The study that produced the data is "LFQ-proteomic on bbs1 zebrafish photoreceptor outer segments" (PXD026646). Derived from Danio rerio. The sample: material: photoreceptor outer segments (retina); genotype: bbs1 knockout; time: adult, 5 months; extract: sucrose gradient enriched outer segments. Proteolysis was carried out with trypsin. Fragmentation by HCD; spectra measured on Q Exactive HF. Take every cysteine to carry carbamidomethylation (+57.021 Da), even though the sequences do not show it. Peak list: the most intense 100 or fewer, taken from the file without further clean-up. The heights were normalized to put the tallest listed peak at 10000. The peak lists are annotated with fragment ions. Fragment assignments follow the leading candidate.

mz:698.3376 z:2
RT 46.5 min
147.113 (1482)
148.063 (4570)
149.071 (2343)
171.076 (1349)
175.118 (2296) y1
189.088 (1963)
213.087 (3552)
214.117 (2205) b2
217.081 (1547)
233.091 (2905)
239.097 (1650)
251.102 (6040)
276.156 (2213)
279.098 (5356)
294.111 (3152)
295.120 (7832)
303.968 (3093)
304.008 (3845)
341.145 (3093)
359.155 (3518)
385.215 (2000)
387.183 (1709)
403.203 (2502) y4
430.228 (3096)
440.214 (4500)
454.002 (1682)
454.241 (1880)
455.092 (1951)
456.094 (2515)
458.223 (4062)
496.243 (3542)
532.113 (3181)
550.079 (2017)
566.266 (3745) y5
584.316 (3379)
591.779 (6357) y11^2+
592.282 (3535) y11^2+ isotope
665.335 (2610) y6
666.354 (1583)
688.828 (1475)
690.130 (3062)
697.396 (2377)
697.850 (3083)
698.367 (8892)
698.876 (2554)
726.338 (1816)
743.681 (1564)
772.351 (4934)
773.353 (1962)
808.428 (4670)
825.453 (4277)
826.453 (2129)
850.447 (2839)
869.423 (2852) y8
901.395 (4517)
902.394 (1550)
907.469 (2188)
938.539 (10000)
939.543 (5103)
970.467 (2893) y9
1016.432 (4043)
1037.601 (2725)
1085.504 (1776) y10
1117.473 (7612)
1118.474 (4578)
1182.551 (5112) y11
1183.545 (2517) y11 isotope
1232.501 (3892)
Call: VNPDTGFVYGGNR, probability 99%
PTMs: none | Theoretical neutral mass: 1394.6579 Da | Error: +2.0 ppm | Backbone bonds with an ion: 8 of 12 | Residues whose order the peaks leave open: V1-N2, G6-F7, G10-N12